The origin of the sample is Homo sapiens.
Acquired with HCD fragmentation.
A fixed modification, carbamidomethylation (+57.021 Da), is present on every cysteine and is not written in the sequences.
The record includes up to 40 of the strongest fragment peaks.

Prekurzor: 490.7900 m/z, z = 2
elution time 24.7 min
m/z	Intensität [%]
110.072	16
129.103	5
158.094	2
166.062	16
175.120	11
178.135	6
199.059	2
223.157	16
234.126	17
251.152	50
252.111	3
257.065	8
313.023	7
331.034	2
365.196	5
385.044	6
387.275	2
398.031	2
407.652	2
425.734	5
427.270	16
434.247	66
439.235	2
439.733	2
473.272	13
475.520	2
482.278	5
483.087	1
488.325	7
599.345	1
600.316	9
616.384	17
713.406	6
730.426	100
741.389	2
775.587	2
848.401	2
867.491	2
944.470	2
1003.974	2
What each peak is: {"y1 +R": 175.120, "y3 +LV": 387.275, "y4 +T": 488.325, "y5 +Q": 616.384, "y6 +N": 730.426, "y7 +H": 867.491, "y7(2+)": 434.247, "b2 +LH": 251.152, "b3 +N": 365.196, "y1-NH3": 158.094, "y6-NH3": 713.406, "y7-NH3(2+)": 425.734, "a2": 223.157, "parent-NH3(2+)": 482.278, "internal-HN": 252.111, "imm H": 110.072}
Plausible peptides:
* LHNQTLVR	99%
PTMs: none
Calculated mass: 979.5563 Da
Explained intensity: 71%
Cleavages seen: 6 of 7
Neutral mass: 979.565 Da